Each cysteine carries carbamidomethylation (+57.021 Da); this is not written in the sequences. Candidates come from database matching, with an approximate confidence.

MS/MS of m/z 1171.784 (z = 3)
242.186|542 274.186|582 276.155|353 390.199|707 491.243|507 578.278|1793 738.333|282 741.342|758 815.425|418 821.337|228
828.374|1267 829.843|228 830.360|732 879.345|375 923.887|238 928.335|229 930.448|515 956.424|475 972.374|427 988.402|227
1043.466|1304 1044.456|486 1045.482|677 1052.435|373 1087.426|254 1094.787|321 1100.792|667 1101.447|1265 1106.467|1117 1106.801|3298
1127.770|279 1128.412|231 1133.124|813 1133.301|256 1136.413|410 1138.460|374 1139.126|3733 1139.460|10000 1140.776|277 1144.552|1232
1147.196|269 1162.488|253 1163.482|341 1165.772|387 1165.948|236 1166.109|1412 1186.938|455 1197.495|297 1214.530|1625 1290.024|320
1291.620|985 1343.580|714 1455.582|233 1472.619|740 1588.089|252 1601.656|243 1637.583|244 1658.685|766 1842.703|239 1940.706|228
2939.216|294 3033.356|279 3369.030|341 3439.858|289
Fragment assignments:
- 276.155: y2
- 390.199: y3
- 491.243: y4
- 578.278: y5
- 741.342: y6
- 828.374: y7
- 956.424: y8
- 1043.466: y9
- 1214.530: y11
- 1343.580: y12
- 1472.619: y13
- 1601.656: y14
- 1658.685: y15
- 829.843: y15 2+
- 1940.706: y17
- 242.186: b2
- 815.425: b7
- 930.448: b8
- 1045.482: b9
- 1144.552: b10
- 1291.620: b11
- 928.335: b15 2+
- 1197.495: y11-NH3
- 1455.582: y13-NH3
- 821.337: y15-NH3 2+
- 1136.413: y20-H3PO4 2+
- 738.333: b13-H3PO4 2+
- 879.345: b15-H3PO4 2+
- 972.374: b17-H3PO4 2+
- 1139.126: precursor-H3PO4 3+
- 1165.772: precursor-H2O 3+
- 1166.109: precursor-NH3 3+
- 1139.460: precursor-H3PO4 3+ M+1
Call: LKSNEKDDDVFS(+79.97)DS(+79.97)DGEEEGNSQSYSTNEK
Estimated confidence: 0.99
Runners-up: -
Molecular formula: C135H207N37O69P2 | Calculated monoisotopic mass: 3512.3302 Da | Intensity explained: 69% | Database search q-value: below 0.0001 | Source protein: Phosphatidylinositol 3,4,5-trisphosphate 3-phosphatase and protein-tyrosine-phosphatase PTEN2B (PTEN2B, Q8H106) | Residues: 530-559 | Observed mass: 3512.330 Da | Order not shown by the fragments: L1-K2, S3-D7, S12-D13, S14-D15, G20-N21, E29-K30

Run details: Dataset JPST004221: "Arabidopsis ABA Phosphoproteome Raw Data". Origin (species): Arabidopsis thaliana. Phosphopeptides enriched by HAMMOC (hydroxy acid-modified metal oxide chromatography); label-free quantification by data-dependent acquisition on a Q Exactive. Conditions of this sample: strain: Col-0; genotype: wild type; material: root; treatment: abscisic acid (ABA); dose: 50 µM; time: 0 min; extract: phosphopeptide enrichment (HAMMOC). Proteins were cut into peptides with trypsin. The peptide ions were fragmented by HCD; the mass spectrometer was Q Exactive.